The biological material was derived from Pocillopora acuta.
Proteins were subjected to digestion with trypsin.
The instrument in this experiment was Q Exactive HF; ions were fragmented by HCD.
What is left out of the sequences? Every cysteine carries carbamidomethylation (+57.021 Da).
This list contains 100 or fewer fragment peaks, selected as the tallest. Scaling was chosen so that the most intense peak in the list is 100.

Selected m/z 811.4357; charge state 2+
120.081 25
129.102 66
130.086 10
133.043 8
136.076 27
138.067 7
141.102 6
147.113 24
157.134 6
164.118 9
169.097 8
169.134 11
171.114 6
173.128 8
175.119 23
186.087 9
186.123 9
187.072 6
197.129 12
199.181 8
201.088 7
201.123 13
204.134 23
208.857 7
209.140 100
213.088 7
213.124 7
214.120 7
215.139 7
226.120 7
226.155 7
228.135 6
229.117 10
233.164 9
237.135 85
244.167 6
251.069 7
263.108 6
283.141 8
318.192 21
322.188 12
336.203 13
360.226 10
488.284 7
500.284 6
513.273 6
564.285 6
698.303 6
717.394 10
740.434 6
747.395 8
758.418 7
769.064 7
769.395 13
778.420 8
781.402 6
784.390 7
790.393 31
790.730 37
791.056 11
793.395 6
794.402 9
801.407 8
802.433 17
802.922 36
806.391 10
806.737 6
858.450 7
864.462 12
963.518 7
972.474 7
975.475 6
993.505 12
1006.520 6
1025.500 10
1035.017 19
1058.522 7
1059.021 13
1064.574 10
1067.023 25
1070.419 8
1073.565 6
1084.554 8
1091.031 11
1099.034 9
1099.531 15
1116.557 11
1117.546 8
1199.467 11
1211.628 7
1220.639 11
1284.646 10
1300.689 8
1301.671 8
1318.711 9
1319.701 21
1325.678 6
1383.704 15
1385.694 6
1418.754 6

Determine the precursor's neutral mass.
First m/z − 1.00728, then × 2: 1620.857 Da.

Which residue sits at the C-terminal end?
Lysine, i.e. K.

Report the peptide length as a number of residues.
Peptide length = 16 residues.

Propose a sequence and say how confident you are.
KPANFTVFTQGAGVGK (very strong)

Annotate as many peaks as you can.
120.081 = Imm-F; 129.102 = y1-H2O; 130.086 = y1-NH3; 147.113 = y1; 186.123 = y2-H2O; 204.134 = y2; 226.155 = b2; 360.226 = y4; 488.284 = y6; 717.394 = y8; 747.395 = y15(2+); 758.418 = b7; 802.433 = parent-H2O(2+); 802.922 = parent-NH3(2+); 864.462 = y9; 963.518 = y10; 1006.520 = b9; 1064.574 = y11; 1117.546 = b10-NH3; 1211.628 = y12; 1301.671 = b13-H2O; 1325.678 = y13; 1418.754 = b14

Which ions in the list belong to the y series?
y1, y2, y4, y6, y8, y9, y10, y11, y12, y13 and y15.

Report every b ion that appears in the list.
b2, b7, b9 and b14.